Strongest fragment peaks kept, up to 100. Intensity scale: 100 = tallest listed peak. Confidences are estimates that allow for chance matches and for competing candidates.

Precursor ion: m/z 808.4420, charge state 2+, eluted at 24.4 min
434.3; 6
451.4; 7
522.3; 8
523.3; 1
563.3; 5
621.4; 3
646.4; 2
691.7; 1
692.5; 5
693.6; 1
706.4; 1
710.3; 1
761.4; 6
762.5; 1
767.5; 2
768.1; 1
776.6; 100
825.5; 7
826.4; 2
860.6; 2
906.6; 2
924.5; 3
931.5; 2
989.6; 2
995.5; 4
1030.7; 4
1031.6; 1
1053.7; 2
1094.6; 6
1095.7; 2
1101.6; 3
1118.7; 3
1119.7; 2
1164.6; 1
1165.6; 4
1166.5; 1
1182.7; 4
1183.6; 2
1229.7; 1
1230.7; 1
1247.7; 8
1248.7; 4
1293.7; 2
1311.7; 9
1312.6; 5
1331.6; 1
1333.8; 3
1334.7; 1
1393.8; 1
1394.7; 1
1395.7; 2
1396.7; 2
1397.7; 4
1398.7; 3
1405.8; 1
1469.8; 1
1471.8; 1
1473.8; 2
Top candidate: [iTRAQ8plex]-EEM[Oxidation]DVAVAK[iTRAQ8plex] (prob. 0.99)
PTMs: an iTRAQ 8-plex tag on the N-terminus, oxidation on M3 and an iTRAQ 8-plex tag on K9
Calculated mass: 1614.8748 Da
Precursor error: -3.3 ppm
Intensity explained: 29%
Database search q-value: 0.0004
Observed mass: 1614.869 Da
Ions assigned:
| m/z | ion |
|---|---|
| 434.3 | b1 |
| 451.4 | y1 |
| 522.3 | y2 |
| 523.3 | y2 isotope |
| 563.3 | b2 |
| 621.4 | y3 |
| 692.5 | y4 |
| 693.6 | y4 isotope |
| 825.5 | b4 |
| 826.4 | b4 isotope |
| 906.6 | y6 |
| 924.5 | b5 |
| 995.5 | b6 |
| 1053.7 | y7 |
| 1094.6 | b7 |
| 1095.7 | b7 isotope |
| 1165.6 | b8 |
| 1166.5 | b8 isotope |
| 1182.7 | y8 |
| 1183.6 | y8 isotope |

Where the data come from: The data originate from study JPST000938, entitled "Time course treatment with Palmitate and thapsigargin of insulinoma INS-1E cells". The material is from Rattus rattus. Sample conditions: material: INS-1E insulinoma cells; strain: INS-1E. Proteins were digested with trypsin. Mass spectrometer LTQ Orbitrap Velos, fragmentation CID. Expect fragment mass errors of up to 0.5 m/z.